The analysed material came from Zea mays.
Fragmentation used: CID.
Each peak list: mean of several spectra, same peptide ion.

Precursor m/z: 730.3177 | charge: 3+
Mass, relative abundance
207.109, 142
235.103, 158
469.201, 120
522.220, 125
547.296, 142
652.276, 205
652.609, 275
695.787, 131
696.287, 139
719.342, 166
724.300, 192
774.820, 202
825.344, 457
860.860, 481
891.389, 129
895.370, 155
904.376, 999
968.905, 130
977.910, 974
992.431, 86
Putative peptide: AYFSATSAHTC[Carbamidomethyl]TGDGN[Deamidated]AMVAR [99%]
Modifications: carbamidomethylation on C11 and deamidation on N16 | Formula: C90H137N27O33S2 | Backbone bonds with an ion: 10 of 20
What each peak is: 547.296 is y5 | 719.342 is y7 | 891.389 is y9 | 992.431 is y10 | 695.787 is y13^2 | 774.820 is y15^2 | 825.344 is y16^2 | 860.860 is y17^2 | 904.376 is y18^2 | 977.910 is y19^2 | 652.276 is y19^3 | 235.103 is b2 | 469.201 is b4 | 895.370 is y18-18^2 | 968.905 is y19-18^2 | 207.109 is a2 | 724.300 is parent-18^3 | 652.609 is y19^3+i | 696.287 is y13^2+i